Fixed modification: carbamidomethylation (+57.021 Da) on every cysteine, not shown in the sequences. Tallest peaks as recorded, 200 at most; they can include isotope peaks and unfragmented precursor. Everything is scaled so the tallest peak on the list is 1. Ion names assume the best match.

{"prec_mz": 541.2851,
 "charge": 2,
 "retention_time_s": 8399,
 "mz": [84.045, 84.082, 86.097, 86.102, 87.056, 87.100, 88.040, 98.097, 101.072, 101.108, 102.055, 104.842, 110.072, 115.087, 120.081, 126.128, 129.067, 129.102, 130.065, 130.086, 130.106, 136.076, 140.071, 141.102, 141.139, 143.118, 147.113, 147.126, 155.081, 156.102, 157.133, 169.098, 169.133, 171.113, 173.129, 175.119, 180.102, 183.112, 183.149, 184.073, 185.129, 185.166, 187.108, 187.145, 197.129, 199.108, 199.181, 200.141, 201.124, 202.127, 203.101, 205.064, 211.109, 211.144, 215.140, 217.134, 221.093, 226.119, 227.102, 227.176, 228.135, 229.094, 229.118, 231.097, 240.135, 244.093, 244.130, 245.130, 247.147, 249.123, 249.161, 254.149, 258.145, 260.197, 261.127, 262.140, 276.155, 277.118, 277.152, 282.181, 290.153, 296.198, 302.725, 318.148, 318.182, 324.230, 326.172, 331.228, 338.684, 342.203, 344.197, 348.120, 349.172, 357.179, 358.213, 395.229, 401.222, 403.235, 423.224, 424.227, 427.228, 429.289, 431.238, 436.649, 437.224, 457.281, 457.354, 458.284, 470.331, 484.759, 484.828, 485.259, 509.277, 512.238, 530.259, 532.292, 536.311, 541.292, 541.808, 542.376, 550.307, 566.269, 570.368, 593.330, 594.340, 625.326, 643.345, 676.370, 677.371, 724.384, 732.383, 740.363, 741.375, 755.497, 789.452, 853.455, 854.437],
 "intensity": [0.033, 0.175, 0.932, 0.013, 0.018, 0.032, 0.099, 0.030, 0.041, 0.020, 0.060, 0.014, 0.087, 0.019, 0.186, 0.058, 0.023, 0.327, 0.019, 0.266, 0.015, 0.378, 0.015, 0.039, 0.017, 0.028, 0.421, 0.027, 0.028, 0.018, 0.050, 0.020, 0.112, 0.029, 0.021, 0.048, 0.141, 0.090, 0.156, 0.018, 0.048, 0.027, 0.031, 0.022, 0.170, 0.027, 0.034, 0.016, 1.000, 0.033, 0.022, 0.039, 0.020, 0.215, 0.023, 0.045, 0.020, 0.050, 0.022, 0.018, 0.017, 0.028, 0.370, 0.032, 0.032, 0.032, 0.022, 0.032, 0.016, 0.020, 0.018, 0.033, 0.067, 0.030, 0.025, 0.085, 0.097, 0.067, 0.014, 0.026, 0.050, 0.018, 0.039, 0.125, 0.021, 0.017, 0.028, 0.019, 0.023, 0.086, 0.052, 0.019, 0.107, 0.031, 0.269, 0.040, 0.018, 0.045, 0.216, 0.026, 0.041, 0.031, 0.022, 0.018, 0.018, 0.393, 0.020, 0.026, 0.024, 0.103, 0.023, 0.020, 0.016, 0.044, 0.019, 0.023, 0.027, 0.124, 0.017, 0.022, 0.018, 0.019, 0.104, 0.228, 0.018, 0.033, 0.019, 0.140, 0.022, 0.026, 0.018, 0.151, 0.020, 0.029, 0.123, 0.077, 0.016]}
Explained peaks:
imm E-H2O 84.045
imm K-NH3 84.082
imm L/I 86.097
imm L/I isotope 87.100
a1 88.040
imm K 101.108
imm E 102.055
imm F 120.081
y1-H2O 129.102
y1-NH3 130.086
y1-H2O isotope 130.106
GI-CO internal 143.118
y1 147.113
GI internal 171.113
LL-CO internal 199.181
a2 201.124
a2 isotope 202.127
M[+15.9949]G internal 205.064
b2-H2O 211.109
LL internal 227.176
b2 229.118
FE-CO internal 249.123
y2-H2O 258.145
LM[+15.9949] internal 261.127
y2 276.155
FE internal 277.118
LM[+15.9949]G internal 318.148
GIF internal 318.182
b3 342.203
y7-CH4SO++ 395.229
y3 423.224
y3 isotope 424.227
y7++ 427.228
y4 536.311
y5 593.330
y6-CH4SO 676.370
y6-CH4SO isotope 677.371
y6 740.363
y7-CH4SO 789.452
y7 853.455
Candidates, best first: {"DLLM[+15.9949]GIFEK": 0.99}
PTMs: oxidation on M4
Molecular formula: C49H80N10O15S
Monoisotopic mass: 1080.5525 Da
Intensity explained: 55%
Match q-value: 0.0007
Protein match: ATP-dependent RNA helicase cgh-1 (cgh-1, Q95YF3)
Order not fixed by the main ion series: D1-L2

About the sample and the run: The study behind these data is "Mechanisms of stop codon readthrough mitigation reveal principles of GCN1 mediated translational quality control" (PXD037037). Organisms in this study: Caenorhabditis elegans and Homo sapiens. Proteins were digested with trypsin. Acquisition: HCD on Q Exactive HF.